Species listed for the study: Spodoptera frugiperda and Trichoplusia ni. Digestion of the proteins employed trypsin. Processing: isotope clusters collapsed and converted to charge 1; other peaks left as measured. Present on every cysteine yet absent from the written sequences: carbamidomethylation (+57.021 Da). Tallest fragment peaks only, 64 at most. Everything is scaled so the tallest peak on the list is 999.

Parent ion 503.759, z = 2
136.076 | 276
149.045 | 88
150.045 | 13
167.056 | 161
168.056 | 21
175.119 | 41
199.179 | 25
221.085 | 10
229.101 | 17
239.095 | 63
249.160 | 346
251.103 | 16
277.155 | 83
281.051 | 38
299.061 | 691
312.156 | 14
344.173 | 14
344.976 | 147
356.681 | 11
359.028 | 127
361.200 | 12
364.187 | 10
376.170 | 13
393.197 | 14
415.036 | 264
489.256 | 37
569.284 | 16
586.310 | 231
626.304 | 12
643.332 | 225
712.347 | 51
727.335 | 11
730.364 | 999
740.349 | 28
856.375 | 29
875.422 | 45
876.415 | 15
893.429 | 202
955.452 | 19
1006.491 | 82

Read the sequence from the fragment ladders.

The precursor ion (m/z 503.759, charge 2+) has a neutral mass of 1005.503 Da.

y ions read from the C-terminal end; the starting point is water plus a proton (19.018):
y1 175.119: +156.101 = R
y2 361.200: +186.081 = W
y ion 489.256: +128.056 = a gap that fits Q, or A + G (order open)
y ion 586.310: +97.054 = P
y ion 643.332: +57.022 = G
y ion 730.364: +87.032 = S
y ion 893.429: +163.065 = Y
From the last y ion up to MH+: 113.08 = L/I

b ions, from the N-terminus, starting at a proton (1.007):
b2 277.155: +276.148 = a gap that fits L/I + Y (order open)
b3 364.187: +87.032 = S

From these steps alone: LYSGP[128.056 Da]WR. I and L are not distinguished.

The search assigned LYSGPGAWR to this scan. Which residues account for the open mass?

Gap 128.056 -> GA (128.059)
Total: 1005.503 Da calculated, 1005.503 Da from the precursor.

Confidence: near certain
Fragment ions:
mz,ion
175.119,y1+
361.200,y2+
489.256,y4+
586.310,y5+
643.332,y6+
730.364,y7+
893.429,y8+
277.155,b2+
364.187,b3+
344.173,y2-NH3+
569.284,y5-NH3+
626.304,y6-NH3+
712.347,y7-H2O+
356.681,y7-H2O++
875.422,y8-H2O+
249.160,a2+
251.103,internal YS
136.076,imm. Y